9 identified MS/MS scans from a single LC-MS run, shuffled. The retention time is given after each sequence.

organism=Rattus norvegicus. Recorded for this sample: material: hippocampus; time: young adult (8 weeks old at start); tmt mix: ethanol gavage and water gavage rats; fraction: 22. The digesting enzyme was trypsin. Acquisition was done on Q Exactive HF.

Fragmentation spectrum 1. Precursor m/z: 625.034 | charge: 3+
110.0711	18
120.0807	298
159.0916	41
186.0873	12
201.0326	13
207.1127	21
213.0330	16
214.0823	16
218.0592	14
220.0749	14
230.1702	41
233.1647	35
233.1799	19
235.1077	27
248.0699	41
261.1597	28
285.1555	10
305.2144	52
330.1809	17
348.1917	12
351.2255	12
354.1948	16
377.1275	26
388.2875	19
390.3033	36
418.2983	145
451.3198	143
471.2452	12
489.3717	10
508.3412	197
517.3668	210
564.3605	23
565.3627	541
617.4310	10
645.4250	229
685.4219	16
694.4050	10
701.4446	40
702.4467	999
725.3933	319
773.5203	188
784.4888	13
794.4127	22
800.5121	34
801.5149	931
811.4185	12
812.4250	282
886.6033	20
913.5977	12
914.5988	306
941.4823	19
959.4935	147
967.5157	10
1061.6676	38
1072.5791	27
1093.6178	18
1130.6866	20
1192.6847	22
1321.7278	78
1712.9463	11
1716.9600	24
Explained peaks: 451.3198 y1, 508.3412 y2, 565.3627 y3, 725.3933 y4, 812.4250 y5, 959.4935 y6, 1072.5791 y7, 418.2983 b1, 517.3668 b2, 645.4250 b3, 702.4467 b4, 801.5149 b5, 914.5988 b6, 1061.6676 b7, 794.4127 y5-H2O, 941.4823 y6-H2O, 471.2452 y6-H2O(2+), 685.4219 b4-NH3, 784.4888 b5-NH3, 1130.6866 b8-H2O, 390.3033 a1, 489.3717 a2, 617.4310 a3, 773.5203 a5, 886.6033 a6, 186.0873 int. QG, 207.1127 int. FS-CO, 218.0592 int. C[Carbamidomethyl]G, 220.0749 int. SC[Carbamidomethyl]-CO, 233.1647 int. IF-CO, 235.1077 int. FS, 248.0699 int. SC[Carbamidomethyl], 261.1597 int. IF, 285.1555 int. VQG, 330.1809 int. IFS-H2O, 348.1917 int. IFS, 120.0807 immonium F, 305.2144 intact tag
Proposed peptides:
1. [TMTpro]-LVQGVIFSC[Carbamidomethyl]GGK[TMTpro] (99%)
RT: 78.0 min

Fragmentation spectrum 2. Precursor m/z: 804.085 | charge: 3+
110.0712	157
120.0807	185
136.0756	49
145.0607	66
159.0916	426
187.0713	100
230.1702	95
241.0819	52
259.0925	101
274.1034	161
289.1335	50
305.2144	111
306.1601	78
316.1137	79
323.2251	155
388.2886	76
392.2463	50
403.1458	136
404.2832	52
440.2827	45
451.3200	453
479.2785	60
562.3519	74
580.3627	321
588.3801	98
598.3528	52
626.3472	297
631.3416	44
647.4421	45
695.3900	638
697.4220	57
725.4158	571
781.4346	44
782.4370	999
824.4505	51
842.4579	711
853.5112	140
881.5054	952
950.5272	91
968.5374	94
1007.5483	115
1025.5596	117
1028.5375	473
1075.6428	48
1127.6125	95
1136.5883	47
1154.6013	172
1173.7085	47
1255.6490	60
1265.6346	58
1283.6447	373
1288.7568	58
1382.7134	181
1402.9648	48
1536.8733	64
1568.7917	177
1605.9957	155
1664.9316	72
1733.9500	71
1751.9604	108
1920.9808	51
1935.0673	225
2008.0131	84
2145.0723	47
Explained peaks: 451.3200 y1, 580.3627 y2, 695.3900 y3, 842.4579 y4, 1028.5375 y5, 1127.6125 y6, 392.2463 b1, 479.2785 b2, 626.3472 b3, 725.4158 b4, 782.4370 b5, 881.5054 b6, 968.5374 b7, 1025.5596 b8, 1154.6013 b9, 1283.6447 b10, 1382.7134 b11, 1568.7917 b12, 562.3519 y2-H2O, 824.4505 y4-H2O, 950.5272 b7-H2O, 1007.5483 b8-H2O, 1136.5883 b9-H2O, 1265.6346 b10-H2O, 598.3528 a3, 697.4220 a4, 853.5112 a6, 1255.6490 a10, 145.0607 int. SG, 187.0713 int. GE, 241.0819 int. EE-H2O, 259.0925 int. EE, 274.1034 int. SGE, 316.1137 int. GEE, 403.1458 int. SGEE, 120.0807 immonium F, 159.0916 immonium W, 305.2144 intact tag
Proposed peptides:
1. [TMTpro]-SSFVGVSGEEVWFDEK[TMTpro] (99%)
RT: 86.4 min

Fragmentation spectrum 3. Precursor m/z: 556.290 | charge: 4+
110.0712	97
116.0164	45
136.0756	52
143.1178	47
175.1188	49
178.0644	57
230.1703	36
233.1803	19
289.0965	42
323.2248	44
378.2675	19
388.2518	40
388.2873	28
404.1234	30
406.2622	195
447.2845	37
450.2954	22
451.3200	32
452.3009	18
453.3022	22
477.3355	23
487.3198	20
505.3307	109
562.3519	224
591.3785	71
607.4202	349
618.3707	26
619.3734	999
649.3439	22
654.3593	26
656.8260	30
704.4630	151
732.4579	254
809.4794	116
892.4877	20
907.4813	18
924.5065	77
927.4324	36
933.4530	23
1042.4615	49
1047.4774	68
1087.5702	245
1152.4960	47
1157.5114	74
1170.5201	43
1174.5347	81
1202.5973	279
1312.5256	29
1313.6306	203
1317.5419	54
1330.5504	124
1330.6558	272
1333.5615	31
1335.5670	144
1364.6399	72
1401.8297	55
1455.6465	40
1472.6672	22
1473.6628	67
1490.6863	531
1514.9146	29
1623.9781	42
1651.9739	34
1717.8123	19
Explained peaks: 175.1188 y1, 607.4202 y2, 809.4794 y4, 924.5065 y5, 1087.5702 y6, 1202.5973 y7, 1330.6558 y8, 1490.6863 y9, 1717.8123 y12, 406.2622 b1, 505.3307 b2, 562.3519 b3, 619.3734 b4, 732.4579 b5, 892.4877 b6, 907.4813 y5-NH3, 1313.6306 y8-NH3, 656.8260 y8-H2O(2+), 1472.6672 y9-H2O, 1473.6628 y9-NH3, 487.3198 b2-H2O, 378.2675 a1, 477.3355 a2, 591.3785 a4, 704.4630 a5, 289.0965 int. C[Carbamidomethyl]Q, 404.1234 int. C[Carbamidomethyl]QD, 136.0756 immonium Y
Proposed peptides:
1. [TMTpro]-TVGGIC[Carbamidomethyl]QDYDSDK[TMTpro]R (99%)
RT: 40.8 min

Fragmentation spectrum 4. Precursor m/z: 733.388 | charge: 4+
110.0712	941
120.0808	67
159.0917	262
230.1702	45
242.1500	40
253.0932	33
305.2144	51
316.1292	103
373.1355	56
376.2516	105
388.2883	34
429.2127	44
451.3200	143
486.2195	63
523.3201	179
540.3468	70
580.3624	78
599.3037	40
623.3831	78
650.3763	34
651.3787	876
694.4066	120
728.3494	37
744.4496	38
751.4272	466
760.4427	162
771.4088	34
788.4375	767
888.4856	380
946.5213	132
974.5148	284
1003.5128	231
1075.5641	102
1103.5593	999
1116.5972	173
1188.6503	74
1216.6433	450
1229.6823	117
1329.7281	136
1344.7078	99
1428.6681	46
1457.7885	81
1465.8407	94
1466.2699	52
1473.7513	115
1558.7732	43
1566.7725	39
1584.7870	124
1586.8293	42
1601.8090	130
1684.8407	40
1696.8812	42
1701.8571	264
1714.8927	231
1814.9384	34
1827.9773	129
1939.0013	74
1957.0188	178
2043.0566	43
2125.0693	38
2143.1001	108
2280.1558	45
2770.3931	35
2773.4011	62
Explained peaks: 451.3200 y1, 580.3624 y2, 694.4066 y3, 751.4272 y4, 888.4856 y5, 1003.5128 y6, 1116.5972 y7, 1229.6823 y8, 1344.7078 y9, 1473.7513 y10, 1601.8090 y11, 1714.8927 y12, 1827.9773 y13, 1957.0188 y14, 2143.1001 y15, 2280.1558 y16, 376.2516 b1, 523.3201 b2, 651.3787 b3, 788.4375 b4, 974.5148 b5, 1103.5593 b6, 1216.6433 b7, 1329.7281 b8, 1457.7885 b9, 1586.8293 b10, 1701.8571 b11, 1814.9384 b12, 2043.0566 b14, 1584.7870 y11-NH3, 1696.8812 y12-H2O, 1939.0013 y14-H2O, 771.4088 b4-NH3, 1684.8407 b11-NH3, 623.3831 a3, 760.4427 a4, 946.5213 a5, 1075.5641 a6, 1188.6503 a7, 242.1500 int. IQ, 253.0932 int. DH, 316.1292 int. WE, 373.1355 int. QED, 429.2127 int. WEI, 486.2195 int. IQED, 110.0712 immonium H, 120.0808 immonium F, 159.0917 immonium W, 305.2144 intact tag
Proposed peptides:
1. [TMTpro]-AFQHWEIIQEDILDHGNEK[TMTpro] (99%)
RT: 77.1 min

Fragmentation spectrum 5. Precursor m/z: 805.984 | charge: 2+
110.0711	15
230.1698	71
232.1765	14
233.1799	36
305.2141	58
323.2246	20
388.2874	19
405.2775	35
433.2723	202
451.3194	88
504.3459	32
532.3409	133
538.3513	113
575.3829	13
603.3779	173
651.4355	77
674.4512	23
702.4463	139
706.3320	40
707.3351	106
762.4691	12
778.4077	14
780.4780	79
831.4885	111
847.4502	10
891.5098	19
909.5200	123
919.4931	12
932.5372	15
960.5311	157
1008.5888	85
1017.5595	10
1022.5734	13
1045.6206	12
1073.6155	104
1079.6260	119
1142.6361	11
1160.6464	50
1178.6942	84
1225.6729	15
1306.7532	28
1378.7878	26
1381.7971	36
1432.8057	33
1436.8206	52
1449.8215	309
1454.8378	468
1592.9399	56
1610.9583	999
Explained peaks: 451.3194 y1, 538.3513 y2, 651.4355 y3, 780.4780 y4, 909.5200 y5, 1008.5888 y6, 1079.6260 y7, 1178.6942 y8, 433.2723 b1, 532.3409 b2, 603.3779 b3, 702.4463 b4, 831.4885 b5, 960.5311 b6, 1073.6155 b7, 1160.6464 b8, 762.4691 y4-H2O, 891.5098 y5-H2O, 1142.6361 b8-H2O, 405.2775 a1, 504.3459 a2, 575.3829 a3, 674.4512 a4, 932.5372 a6, 1045.6206 a7, 1610.9583 parent, 305.2141 intact tag
Proposed peptides:
1. [TMTpro]-QVAVEELSK[TMTpro] (99%)
RT: 56.4 min

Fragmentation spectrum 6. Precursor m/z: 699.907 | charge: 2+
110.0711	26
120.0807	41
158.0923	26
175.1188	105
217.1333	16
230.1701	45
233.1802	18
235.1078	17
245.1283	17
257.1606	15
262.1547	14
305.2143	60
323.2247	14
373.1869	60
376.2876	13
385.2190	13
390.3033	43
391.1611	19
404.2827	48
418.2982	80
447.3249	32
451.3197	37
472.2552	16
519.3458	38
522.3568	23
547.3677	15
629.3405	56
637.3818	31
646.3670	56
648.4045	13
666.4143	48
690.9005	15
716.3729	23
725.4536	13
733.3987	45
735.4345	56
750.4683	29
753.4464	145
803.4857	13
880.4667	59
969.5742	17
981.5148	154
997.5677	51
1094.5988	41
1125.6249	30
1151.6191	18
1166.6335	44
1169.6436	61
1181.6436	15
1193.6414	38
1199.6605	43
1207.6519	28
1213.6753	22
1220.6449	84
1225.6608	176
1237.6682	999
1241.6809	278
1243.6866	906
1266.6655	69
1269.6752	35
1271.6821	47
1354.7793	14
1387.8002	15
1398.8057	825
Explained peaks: 175.1188 y1, 646.3670 y5, 733.3987 y6, 880.4667 y7, 981.5148 y8, 418.2982 b1, 519.3458 b2, 666.4143 b3, 753.4464 b4, 997.5677 b6, 1125.6249 b7, 158.0923 y1-NH3, 257.1606 y2-NH3, 385.2190 y3-NH3, 629.3405 y5-NH3, 716.3729 y6-NH3, 648.4045 b3-H2O, 735.4345 b4-H2O, 390.3033 a1, 725.4536 a4, 969.5742 a6, 690.9005 parent-H2O(2+), 1398.8057 parent, 373.1869 int. PFQ, 472.2552 int. PFQV, 120.0807 immonium F, 305.2143 intact tag
Proposed peptides:
1. [TMTpro]-LTFSPFQVR (99%)
RT: 80.3 min

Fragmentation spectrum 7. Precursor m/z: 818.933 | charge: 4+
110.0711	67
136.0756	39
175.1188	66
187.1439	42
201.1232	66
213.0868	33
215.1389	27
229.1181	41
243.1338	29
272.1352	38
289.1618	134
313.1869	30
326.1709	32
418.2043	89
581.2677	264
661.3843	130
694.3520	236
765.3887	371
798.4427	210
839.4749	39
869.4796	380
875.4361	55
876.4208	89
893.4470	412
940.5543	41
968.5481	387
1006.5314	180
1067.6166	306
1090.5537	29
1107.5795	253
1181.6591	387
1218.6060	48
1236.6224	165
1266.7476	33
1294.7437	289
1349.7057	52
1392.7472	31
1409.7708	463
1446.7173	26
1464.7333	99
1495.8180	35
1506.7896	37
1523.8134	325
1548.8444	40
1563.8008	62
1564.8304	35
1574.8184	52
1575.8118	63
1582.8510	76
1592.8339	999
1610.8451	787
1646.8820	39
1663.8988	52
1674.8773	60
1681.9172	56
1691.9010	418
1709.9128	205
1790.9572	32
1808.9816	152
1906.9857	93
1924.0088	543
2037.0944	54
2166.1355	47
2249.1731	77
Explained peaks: 175.1188 y1, 289.1618 y2, 418.2043 y3, 581.2677 y4, 694.3520 y5, 765.3887 y6, 893.4470 y7, 1006.5314 y8, 1107.5795 y9, 1236.6224 y10, 1349.7057 y11, 1464.7333 y12, 1563.8008 y13, 661.3843 b3, 798.4427 b4, 869.4796 b5, 968.5481 b6, 1067.6166 b7, 1181.6591 b8, 1294.7437 b9, 1409.7708 b10, 1523.8134 b11, 1610.8451 b12, 1709.9128 b13, 1808.9816 b14, 1924.0088 b15, 2037.0944 b16, 2166.1355 b17, 272.1352 y2-NH3, 875.4361 y7-H2O, 876.4208 y7-NH3, 1090.5537 y9-NH3, 1218.6060 y10-H2O, 1446.7173 y12-H2O, 1392.7472 b10-NH3, 1506.7896 b11-NH3, 1592.8339 b12-H2O, 1691.9010 b13-H2O, 1790.9572 b14-H2O, 1906.9857 b15-NH3, 2249.1731 b18-H2O, 940.5543 a6, 1266.7476 a9, 1495.8180 a11, 1582.8510 a12, 1681.9172 a13, 187.1439 int. TL-CO, 201.1232 int. LD-CO, 215.1389 int. TL, 229.1181 int. LD, 243.1338 int. LE, 313.1869 int. VVN, 110.0711 immonium H, 136.0756 immonium Y
Proposed peptides:
1. [TMTpro]-DIQHAVVNLDNSVVDLETLQALYENR (99%)
RT: 98.4 min

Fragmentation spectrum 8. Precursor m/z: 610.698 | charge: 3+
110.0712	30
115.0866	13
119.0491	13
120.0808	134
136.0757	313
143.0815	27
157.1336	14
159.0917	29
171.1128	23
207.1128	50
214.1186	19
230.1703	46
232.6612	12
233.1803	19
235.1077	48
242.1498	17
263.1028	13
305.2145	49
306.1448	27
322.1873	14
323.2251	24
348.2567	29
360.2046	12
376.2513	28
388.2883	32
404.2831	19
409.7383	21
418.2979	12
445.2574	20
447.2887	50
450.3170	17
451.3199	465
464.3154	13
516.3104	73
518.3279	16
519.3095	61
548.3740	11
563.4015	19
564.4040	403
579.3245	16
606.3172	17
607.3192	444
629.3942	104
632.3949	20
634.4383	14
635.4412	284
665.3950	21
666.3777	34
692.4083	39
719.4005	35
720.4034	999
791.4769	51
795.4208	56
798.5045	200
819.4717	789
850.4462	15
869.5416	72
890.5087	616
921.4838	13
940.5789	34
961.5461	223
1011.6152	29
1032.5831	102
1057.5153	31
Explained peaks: 451.3199 y1, 564.4040 y2, 635.4412 y3, 798.5045 y4, 869.5416 y5, 940.5789 y6, 1011.6152 y7, 692.4083 y10(2+), 376.2513 b1, 447.2887 b2, 607.3192 b3, 720.4034 b4, 819.4717 b5, 890.5087 b6, 961.5461 b7, 1032.5831 b8, 348.2567 a1, 579.3245 a3, 791.4769 a5, 115.0866 int. AA-CO, 143.0815 int. AA, 171.1128 int. VA, 207.1128 int. AY-CO, 214.1186 int. AAA, 235.1077 int. AY, 242.1498 int. VAA, 306.1448 int. AAY, 136.0757 immonium Y, 305.2145 intact tag
Proposed peptides:
1. [TMTpro]-AAC[Carbamidomethyl]LVAAAYALK[TMTpro] (99%)
RT: 87.3 min

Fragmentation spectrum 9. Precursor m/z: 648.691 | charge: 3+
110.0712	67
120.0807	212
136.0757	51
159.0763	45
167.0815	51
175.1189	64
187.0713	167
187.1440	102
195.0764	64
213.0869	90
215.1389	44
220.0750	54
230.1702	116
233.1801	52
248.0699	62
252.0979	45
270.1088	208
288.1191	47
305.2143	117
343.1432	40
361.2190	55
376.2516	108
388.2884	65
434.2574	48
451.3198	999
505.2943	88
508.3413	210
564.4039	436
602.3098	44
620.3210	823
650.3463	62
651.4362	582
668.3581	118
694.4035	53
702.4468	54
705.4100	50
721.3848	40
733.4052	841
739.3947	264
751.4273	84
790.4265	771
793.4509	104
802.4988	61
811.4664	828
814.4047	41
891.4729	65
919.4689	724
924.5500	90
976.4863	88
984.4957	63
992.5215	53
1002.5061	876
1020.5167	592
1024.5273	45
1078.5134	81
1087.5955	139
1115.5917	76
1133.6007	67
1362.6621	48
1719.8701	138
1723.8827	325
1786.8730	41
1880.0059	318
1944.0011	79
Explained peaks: 451.3198 y1, 564.4039 y2, 651.4362 y3, 811.4664 y4, 924.5500 y5, 376.2516 b1, 505.2943 b2, 620.3210 b3, 733.4052 b4, 790.4265 b5, 919.4689 b6, 1020.5167 b7, 1133.6007 b8, 793.4509 y4-H2O, 602.3098 b3-H2O, 1002.5061 b7-H2O, 1115.5917 b8-H2O, 1362.6621 b10-H2O, 705.4100 a4, 891.4729 a6, 992.5215 a7, 159.0763 int. GE-CO, 187.0713 int. GE, 187.1440 int. TI-CO, 215.1389 int. TI, 220.0750 int. C[Carbamidomethyl]S-CO, 248.0699 int. C[Carbamidomethyl]S, 270.1088 int. GET-H2O, 288.1191 int. GET, 305.2143 intact tag
Proposed peptides:
1. [TMTpro]-AEDLGETIC[Carbamidomethyl]SLK[TMTpro] (99%)
RT: 75.5 min